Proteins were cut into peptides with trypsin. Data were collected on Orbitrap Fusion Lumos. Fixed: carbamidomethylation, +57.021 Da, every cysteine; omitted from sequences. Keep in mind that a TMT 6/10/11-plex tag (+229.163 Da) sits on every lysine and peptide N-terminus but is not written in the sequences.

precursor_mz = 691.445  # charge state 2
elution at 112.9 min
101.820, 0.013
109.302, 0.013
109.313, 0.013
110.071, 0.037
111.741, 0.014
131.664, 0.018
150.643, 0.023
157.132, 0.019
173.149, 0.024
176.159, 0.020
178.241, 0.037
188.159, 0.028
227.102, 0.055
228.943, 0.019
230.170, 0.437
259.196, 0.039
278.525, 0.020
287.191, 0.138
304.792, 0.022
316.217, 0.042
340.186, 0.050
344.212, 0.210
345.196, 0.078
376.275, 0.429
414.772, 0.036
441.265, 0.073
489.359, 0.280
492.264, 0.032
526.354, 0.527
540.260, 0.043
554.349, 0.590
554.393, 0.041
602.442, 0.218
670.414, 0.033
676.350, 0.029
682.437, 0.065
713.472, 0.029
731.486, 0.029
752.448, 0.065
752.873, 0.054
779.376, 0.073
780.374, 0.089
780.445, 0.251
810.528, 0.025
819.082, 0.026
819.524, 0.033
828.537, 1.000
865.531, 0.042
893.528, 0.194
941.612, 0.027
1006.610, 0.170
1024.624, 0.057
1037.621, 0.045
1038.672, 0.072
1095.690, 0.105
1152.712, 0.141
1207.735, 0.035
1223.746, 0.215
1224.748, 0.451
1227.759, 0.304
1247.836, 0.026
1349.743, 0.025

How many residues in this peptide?
9 residues.

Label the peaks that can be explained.
int. PE 227.10, tag ion 230.17, a1 259.20, b1 287.19, a2 316.22, int. IPE 340.19, b2 344.21, y1 376.28, y5++ 414.77, b3 441.27, y2 489.36, a4 526.35, b4 554.35, y3 602.44, p-H2O++ 682.44, y4-H2O 713.47, y4 731.49, a6 752.45, b6 780.45, y5-H2O 810.53, y5 828.54, a7 865.53, b7 893.53, y6 941.61, b8 1006.61, y7 1038.67, y8 1095.69

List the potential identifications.
- GGPIPEILK (confidence 0.99)